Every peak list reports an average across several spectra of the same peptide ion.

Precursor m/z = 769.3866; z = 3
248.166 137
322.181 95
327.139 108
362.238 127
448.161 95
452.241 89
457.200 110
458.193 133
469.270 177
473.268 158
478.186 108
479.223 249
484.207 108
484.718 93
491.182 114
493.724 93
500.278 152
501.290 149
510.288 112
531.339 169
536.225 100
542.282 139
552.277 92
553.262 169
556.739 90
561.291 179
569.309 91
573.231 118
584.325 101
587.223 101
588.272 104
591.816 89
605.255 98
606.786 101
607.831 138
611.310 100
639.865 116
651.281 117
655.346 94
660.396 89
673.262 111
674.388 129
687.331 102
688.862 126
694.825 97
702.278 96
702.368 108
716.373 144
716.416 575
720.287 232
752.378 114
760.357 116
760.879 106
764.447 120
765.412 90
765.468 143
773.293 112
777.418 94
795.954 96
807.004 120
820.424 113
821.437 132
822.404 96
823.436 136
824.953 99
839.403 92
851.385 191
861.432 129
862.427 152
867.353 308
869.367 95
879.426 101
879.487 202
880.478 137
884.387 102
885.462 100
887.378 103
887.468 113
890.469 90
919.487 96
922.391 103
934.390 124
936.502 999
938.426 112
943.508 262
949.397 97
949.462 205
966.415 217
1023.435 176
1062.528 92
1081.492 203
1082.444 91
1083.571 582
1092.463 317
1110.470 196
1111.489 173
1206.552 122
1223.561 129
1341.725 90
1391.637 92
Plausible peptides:
* SAGDFGGGAFVGSIFGYGQGLITK	99%
Modifications: none
Chemical formula: C106H156N26O32
Share of listed intensity explained: 35%
Cleavages seen: 11 of 23
Order not shown by the fragments: S1-F5, G6-A9, G18-Q19, G20-K24
Interpreted peaks: 531.339: y5 | 716.416: y7 | 879.487: y8 | 936.502: y9 | 1083.571: y10 | 542.282: y10²⁺ | 478.186: b5 | 720.287: b9 | 867.353: b10 | 966.415: b11 | 1023.435: b12 | 1110.470: b13 | 1223.561: b14 | 919.487: y9-NH3 | 820.424: y16-H2O²⁺ | 702.278: b9-H2O | 1092.463: b13-H2O | 938.426: a11 | 880.478: y8 M+1 | 1111.489: b13 M+1

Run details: The analysed material came from Zea mays. Precursor fragmentation: CID.